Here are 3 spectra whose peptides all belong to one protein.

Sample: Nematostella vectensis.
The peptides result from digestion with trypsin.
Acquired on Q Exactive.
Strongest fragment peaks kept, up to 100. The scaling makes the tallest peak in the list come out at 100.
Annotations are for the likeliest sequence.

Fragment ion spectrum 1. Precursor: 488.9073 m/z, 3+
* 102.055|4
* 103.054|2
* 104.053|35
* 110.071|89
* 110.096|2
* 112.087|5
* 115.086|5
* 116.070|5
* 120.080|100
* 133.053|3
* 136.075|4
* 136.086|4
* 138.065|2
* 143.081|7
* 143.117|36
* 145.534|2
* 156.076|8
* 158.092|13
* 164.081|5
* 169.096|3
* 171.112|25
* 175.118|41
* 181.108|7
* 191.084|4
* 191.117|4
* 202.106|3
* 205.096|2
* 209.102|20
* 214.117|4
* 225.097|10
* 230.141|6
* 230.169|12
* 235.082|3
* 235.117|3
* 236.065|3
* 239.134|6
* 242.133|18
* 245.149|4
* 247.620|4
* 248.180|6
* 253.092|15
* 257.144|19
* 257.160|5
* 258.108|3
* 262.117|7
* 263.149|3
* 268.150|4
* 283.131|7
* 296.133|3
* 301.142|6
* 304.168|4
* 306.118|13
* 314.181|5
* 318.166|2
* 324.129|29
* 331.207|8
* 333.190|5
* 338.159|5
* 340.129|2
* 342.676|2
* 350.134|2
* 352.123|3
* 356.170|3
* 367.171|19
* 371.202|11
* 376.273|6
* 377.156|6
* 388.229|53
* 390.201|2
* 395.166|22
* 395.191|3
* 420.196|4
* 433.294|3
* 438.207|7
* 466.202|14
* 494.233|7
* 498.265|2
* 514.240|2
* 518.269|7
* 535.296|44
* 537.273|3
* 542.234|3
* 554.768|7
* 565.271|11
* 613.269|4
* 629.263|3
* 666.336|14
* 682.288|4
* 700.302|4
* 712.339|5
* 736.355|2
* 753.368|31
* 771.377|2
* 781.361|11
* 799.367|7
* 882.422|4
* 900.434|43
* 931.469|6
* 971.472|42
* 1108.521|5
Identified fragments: y1 +R at 175.118 | y3 +GV at 331.207 | y4 +G at 388.229 | y5 +F at 535.296 | y5^2 at 268.150 | y6 +M at 666.336 | y7 +S at 753.368 | y8 +F at 900.434 | y9 +A at 971.472 | y10 +H at 1108.521 | y10^2 at 554.768 | b2 +VA at 171.112 | b5 +ADH at 494.233 | b5^2 at 247.620 | b6 +A at 565.271 | b7 +F at 712.339 | b8 +S at 799.367 | y1-NH3 at 158.092 | y2-NH3 at 257.160 | y3-NH3 at 314.181 | y4-NH3 at 371.202 | y5-NH3 at 518.269 | y8-H2O at 882.422 | b8-H2O at 781.361 | a2 at 143.117 | a6 at 537.273 | a8 at 771.377 | int. AA-CO at 115.086 | int. AA at 143.081 | int. HA-CO at 181.108 | int. FG at 205.096 | int. HA at 209.102 | int. GGV at 214.117 | int. DH-CO at 225.097 | int. DH at 253.092 | int. AAD at 258.108 | int. FGG at 262.117 | int. ADH at 324.129 | int. HAF at 356.170 | int. AADH at 395.166 | immonium M at 104.053 | immonium H at 110.071 | immonium R-NH3 at 112.087 | immonium F at 120.080
Call: VAADHAFSMFGGVR (firm)

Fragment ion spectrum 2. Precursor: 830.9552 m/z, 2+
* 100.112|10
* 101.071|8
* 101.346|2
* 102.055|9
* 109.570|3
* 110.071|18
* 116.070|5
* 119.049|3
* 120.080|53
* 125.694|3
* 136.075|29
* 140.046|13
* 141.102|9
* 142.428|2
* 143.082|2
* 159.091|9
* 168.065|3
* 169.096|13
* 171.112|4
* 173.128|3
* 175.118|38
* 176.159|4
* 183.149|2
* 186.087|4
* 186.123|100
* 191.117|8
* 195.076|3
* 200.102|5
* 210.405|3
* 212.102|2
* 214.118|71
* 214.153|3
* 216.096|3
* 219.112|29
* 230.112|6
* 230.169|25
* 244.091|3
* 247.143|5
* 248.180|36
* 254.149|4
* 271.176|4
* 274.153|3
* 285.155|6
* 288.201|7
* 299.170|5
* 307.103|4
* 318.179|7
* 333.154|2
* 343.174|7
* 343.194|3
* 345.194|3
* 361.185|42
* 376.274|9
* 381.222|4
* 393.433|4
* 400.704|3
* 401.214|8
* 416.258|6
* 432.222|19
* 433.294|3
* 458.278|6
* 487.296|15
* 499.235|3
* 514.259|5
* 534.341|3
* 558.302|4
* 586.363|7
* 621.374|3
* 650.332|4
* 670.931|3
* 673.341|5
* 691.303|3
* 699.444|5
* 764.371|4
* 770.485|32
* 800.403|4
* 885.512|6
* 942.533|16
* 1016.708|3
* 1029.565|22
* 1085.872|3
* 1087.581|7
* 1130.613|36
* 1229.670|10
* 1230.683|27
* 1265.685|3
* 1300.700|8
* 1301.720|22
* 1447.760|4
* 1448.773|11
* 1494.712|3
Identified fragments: y1 +R at 175.118 | y2 +L at 288.201 | y3 +Q at 416.258 | y4 +A at 487.296 | y5 +V at 586.363 | y6 +L at 699.444 | y7 +A at 770.485 | y8 +D at 885.512 | y9 +G at 942.533 | y10 +S at 1029.565 | y11 +T at 1130.613 | y12 +V at 1229.670 | b2 +NV at 214.118 | b3 +F at 361.185 | b4 +A at 432.222 | y2-NH3 at 271.176 | b3-H2O at 343.174 | b5-NH3 at 514.259 | a2 at 186.123 | int. AV at 171.112 | int. FA-CO at 191.117 | int. AQ at 200.102 | int. FA at 219.112 | int. GDA at 244.091 | int. VF at 247.143 | int. VAQ at 299.170 | int. VFA at 318.179 | immonium Q at 101.071 | immonium F at 120.080
Call: NVFAVTSGDALVAQLR (firm)

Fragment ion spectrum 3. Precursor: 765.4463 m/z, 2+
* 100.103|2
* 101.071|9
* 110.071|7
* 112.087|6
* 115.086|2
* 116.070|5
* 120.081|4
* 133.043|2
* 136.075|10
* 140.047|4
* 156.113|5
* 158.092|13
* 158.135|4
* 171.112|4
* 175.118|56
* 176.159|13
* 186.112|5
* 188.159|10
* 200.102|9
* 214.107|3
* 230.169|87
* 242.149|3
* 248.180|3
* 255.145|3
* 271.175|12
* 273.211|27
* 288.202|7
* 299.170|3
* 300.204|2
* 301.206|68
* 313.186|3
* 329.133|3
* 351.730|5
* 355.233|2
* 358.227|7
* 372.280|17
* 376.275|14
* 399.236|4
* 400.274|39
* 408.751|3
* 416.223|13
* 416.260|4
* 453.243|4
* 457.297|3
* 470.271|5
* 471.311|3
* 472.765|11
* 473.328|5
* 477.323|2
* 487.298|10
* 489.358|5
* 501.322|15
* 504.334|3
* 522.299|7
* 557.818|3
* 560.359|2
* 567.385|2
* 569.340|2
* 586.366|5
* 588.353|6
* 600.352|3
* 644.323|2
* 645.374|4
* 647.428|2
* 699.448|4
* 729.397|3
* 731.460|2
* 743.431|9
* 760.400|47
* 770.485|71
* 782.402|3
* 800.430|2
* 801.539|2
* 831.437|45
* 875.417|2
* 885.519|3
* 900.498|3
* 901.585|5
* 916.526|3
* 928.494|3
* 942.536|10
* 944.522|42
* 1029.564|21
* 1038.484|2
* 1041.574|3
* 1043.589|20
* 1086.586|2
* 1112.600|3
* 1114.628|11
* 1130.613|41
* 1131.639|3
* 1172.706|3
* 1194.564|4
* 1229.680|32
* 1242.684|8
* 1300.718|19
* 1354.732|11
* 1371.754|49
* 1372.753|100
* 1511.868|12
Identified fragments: y1 +R at 175.118 | y2 +L at 288.202 | y3 +Q at 416.260 | y4 +A at 487.298 | y5 +V at 586.366 | y6 +L at 699.448 | y7 +A at 770.485 | y8 +D at 885.519 | y9 +G at 942.536 | y10 +S at 1029.564 | y11 +T at 1130.613 | y12 +V at 1229.680 | b1 +[TMT6plex]-A at 301.206 | b2 +V at 400.274 | b3 +T at 501.322 | b4 +S at 588.353 | b5 +G at 645.374 | b6 +D at 760.400 | b7 +A at 831.437 | b8 +L at 944.522 | b9 +V at 1043.589 | b10 +A at 1114.628 | b11 +Q at 1242.684 | y1-NH3 at 158.092 | y2-NH3 at 271.175 | y3-NH3 at 399.236 | y4-NH3 at 470.271 | y5-NH3 at 569.340 | y11-H2O at 1112.600 | a1 at 273.211 | a2 at 372.280 | a3 at 473.328 | a4 at 560.359 | a8 at 916.526 | int. VA at 171.112 | int. AQ at 200.102 | int. QL at 242.149 | int. VAQ at 299.170 | int. AQL at 313.186 | int. ALVA at 355.233 | immonium Q at 101.071 | immonium R-NH3 at 112.087 | tag ion at 230.169
Call: [TMT6plex]-AVTSGDALVAQLR (firm)

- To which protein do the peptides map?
  Uncharacterized protein (NEMVEDRAFT_v1g207295, A7S5X4).

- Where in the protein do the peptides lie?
  VAADHAFSMFGGVR (362-375), NVFAVTSGDALVAQLR (949-964), AVTSGDALVAQLR (952-964).

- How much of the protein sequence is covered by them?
  In residues: 30 of 982, or 3%.